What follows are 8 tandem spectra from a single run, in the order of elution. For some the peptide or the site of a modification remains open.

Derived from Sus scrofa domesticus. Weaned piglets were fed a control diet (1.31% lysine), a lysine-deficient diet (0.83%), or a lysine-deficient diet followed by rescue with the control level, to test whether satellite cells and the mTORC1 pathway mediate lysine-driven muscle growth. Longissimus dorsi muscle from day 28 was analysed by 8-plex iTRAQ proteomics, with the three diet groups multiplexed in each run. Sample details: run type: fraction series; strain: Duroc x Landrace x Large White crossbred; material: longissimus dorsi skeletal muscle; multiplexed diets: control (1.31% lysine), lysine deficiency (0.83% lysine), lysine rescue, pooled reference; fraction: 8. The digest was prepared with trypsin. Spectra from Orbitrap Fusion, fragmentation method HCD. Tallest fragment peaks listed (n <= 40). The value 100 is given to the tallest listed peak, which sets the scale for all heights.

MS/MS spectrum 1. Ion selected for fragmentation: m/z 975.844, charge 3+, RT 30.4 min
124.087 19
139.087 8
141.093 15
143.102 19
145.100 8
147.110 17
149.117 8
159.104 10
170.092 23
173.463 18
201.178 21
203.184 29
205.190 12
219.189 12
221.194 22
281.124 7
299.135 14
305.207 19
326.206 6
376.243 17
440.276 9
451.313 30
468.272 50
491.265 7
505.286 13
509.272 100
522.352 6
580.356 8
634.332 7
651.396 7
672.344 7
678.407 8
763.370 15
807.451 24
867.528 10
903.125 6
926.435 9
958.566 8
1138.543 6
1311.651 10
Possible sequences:
- (itraq8)-AEEEYPDLSK(itraq8)HNNHMAK(itraq8)	99%
Calculated mass: 2924.5219 Da | Intensity explained: 19%
Interpreted peaks: 451.31 y1; 305.21 tag ion; 376.24 b1; 763.37 b4; 505.29 b2; 926.44 b5; 634.33 b3; 522.35 y2; 1138.54 y7-NH3

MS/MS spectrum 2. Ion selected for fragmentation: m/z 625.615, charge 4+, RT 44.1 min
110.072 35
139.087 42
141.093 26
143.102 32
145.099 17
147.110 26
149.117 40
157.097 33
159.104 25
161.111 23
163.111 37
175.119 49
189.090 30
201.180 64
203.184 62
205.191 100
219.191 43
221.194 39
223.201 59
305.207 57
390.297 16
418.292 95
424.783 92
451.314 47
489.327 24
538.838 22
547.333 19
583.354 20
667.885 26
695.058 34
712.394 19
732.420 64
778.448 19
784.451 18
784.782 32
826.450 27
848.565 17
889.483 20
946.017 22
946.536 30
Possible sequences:
- (itraq8)-IAEK(itraq8)DEEIDQLK(itraq8)R	99%
Calculated mass: 2498.4472 Da | Intensity explained: 27%
Interpreted peaks: 418.29 b1; 424.78 y4 2+; 175.12 y1; 826.45 b9 2+; 667.89 y8 2+; 489.33 b2; 538.84 y6 2+; 583.35 b5 2+; 712.39 b7 2+; 848.57 y4; 390.30 a1

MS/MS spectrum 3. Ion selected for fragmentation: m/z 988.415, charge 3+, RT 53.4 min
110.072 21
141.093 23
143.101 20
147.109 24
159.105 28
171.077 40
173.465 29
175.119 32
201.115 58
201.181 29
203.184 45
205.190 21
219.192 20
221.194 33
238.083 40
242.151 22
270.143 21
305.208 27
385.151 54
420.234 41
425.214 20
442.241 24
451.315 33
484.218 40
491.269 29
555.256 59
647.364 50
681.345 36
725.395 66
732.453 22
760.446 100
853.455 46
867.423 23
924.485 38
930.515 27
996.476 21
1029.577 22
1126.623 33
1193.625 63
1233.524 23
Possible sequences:
- (itraq8)-DNFWEM(ox)GDTGPC(cam)GPC(cam)SEIHYDR	90%
Calculated mass: 2962.2263 Da | Intensity explained: 14%
Interpreted peaks: 420.23 b1; 681.35 b3; 175.12 y1; 867.42 b4; 1233.52 y10; 996.48 b5; 110.07 imm(H)

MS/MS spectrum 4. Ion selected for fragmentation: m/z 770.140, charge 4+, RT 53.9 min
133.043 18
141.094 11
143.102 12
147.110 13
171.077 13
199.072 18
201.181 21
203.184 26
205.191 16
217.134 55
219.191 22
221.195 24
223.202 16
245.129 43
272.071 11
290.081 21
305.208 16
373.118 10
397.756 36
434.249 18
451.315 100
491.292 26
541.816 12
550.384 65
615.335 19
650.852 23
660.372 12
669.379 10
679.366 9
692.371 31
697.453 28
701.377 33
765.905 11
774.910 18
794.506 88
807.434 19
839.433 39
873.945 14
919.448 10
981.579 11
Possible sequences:
- (itraq8)-EK(itraq8)DTM(ox)ATFEC(cam)ETSEPFVK(itraq8)	99%
Calculated mass: 3076.5501 Da | Intensity explained: 72%
Interpreted peaks: 451.32 y1; 794.51 y4; 550.38 y2; 217.13 int(PF-CO); 245.13 int(PF); 839.43 b9 2+; 397.76 y4 2+; 701.38 b7 2+; 692.37 b7-H2O 2+; 697.45 y3; 491.29 b3 2+; 650.85 b6 2+; 290.08 int(EC(cam)); 615.34 b5 2+; 434.25 b1; 133.04 imm(C(cam)); 774.91 b8 2+; 541.82 b4 2+; 981.58 b3; 765.91 b8-H2O 2+; 272.07 int(EC(cam)-H2O); 919.45 b10 2+

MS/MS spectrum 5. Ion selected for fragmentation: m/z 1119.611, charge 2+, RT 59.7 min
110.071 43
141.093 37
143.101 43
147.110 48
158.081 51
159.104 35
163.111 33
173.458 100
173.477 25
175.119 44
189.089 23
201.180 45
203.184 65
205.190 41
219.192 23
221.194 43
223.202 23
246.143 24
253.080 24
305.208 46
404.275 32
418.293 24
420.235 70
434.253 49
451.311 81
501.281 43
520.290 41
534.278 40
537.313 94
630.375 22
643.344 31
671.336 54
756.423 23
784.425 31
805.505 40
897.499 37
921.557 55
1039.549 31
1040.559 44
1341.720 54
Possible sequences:
- (itraq8)-DNHLLGTFDLTGIPPAPR	90%
Calculated mass: 2237.2111 Da | Intensity explained: 35%
Interpreted peaks: 537.31 y5; 420.24 b1; 921.56 y9; 1341.72 y13; 671.34 b3; 175.12 y1; 110.07 imm(H); 520.29 y5-NH3; 534.28 b2; 897.50 b5; 643.34 a3; 784.43 b4

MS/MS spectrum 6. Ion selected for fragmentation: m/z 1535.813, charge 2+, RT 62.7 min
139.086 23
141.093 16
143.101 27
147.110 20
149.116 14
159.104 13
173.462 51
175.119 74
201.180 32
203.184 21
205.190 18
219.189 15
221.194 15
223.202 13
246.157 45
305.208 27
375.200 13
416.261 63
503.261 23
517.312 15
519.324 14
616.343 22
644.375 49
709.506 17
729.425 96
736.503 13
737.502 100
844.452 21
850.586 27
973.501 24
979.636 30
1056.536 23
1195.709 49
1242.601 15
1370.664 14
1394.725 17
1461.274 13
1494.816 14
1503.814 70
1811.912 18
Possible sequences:
- (itraq8)-K(itraq8)LETDISQIQGEM(ox)EDIIQEAR	99%
Calculated mass: 3069.6114 Da | Intensity explained: 58%
Interpreted peaks: 737.50 b1; 729.43 y6; 175.12 y1; 1503.81 precursor-CH4SO 2+; 1195.71 b5; 246.16 y2; 979.64 b3; 850.59 b2; 973.50 y8; 1056.54 y9-CH4SO; 503.26 y4; 616.34 y5; 844.45 y7; 1811.91 y16-CH4SO; 709.51 a1; 1242.60 y11-CH4SO; 1370.66 y12-CH4SO; 375.20 y3

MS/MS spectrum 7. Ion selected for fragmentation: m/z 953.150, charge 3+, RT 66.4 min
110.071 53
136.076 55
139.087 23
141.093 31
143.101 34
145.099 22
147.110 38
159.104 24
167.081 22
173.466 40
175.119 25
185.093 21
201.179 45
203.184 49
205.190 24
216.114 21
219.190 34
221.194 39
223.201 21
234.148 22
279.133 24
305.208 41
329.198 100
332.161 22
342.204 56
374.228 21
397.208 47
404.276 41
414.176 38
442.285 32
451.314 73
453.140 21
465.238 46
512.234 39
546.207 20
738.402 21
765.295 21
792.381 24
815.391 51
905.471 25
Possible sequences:
- (itraq8)-WGDAGATYVVESTGVFTTMEK(itraq8)	60%
Interpreted peaks: 451.31 y1; 136.08 imm(Y)

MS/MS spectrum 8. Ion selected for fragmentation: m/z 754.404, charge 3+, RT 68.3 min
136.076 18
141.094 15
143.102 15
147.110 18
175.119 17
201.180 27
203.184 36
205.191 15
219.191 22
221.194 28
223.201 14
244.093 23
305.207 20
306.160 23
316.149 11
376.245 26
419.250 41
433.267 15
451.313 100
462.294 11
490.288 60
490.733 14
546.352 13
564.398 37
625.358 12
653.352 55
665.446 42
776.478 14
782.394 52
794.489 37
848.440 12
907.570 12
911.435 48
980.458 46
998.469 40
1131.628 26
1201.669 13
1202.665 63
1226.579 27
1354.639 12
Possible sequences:
- (itraq8)-NAYEESLDQLETLK(itraq8)	99%
Calculated mass: 2260.2048 Da | Intensity explained: 62%
Interpreted peaks: 451.31 y1; 490.29 b2; 653.35 b3; 782.39 b4; 911.44 b5; 980.46 b6-H2O; 665.45 y3; 419.25 b1; 998.47 b6; 564.40 y2; 794.49 y4; 1226.58 b8; 244.09 int(DQ); 136.08 imm(Y); 776.48 y4-H2O; 625.36 a3; 1354.64 b9; 907.57 y5; 316.15 int(SLD); 462.29 a2